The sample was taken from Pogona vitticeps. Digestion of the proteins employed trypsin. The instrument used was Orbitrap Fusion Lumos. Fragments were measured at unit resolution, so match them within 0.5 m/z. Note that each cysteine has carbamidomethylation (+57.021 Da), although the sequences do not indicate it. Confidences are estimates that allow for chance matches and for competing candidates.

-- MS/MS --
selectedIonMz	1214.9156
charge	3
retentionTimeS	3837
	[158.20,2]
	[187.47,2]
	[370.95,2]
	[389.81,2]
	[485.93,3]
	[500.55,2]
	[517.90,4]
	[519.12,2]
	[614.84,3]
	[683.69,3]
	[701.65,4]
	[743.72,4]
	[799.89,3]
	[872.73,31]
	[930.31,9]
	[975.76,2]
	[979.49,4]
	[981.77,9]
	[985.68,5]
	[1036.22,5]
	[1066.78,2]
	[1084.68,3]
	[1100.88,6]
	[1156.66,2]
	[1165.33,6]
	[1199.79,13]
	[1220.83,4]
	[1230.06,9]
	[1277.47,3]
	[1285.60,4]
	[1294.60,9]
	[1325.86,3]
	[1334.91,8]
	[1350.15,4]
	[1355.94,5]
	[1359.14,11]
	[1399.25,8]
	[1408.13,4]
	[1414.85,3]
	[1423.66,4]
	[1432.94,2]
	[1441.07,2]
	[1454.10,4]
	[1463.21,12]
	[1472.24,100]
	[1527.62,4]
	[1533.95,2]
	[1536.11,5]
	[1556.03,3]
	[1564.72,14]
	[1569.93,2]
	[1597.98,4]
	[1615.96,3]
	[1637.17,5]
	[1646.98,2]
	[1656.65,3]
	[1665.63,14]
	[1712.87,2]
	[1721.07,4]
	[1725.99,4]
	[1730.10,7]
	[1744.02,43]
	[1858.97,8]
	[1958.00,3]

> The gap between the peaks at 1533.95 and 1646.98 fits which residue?
The interval measures 113.03 and matches leucine or isoleucine (L/I), residue mass 113.08.

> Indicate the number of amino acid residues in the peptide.
Its length is 32 residues.

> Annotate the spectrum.
ion	m/z
y11+	1432.94
y12+ +T	1533.95
y13+ +L	1646.98
y14+ +P	1744.02
y14++	872.73
y15+ +D	1858.97
y15++	930.31
y16+ +V	1958.00
y16++	979.49
y17++ +L	1036.22
y18++ +E	1100.88
y19++ +E	1165.33
y20++ +E	1230.06
y21++ +E	1294.60
y22++ +E	1359.14
y24+++ +PE	981.77
y26++ +GE	1564.72
y28++ +GS	1637.17
y29++ +G	1665.63
y30++ +E	1730.10
y14-H2O+	1725.99

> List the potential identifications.
ALEGGSGEPEEEEEELVDPLTVIREECEKLEK
Posterior probability: 0.99
Other possibilities: n/a

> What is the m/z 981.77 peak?
At m/z 981.77: y24+++, corresponding to the last 24 residues (PEEEEEELVDPLTVIREECEKLEK), charge 3+.

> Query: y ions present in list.
y11, y12, y13, y14, y15, y16, y17, y18, y19, y20, y21, y22, y24, y26, y28, y29 and y30.

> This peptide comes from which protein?
Cytochrome b-c1 complex subunit 6 (UQCRH, A0ABM5G7Q4), residues 8 to 39.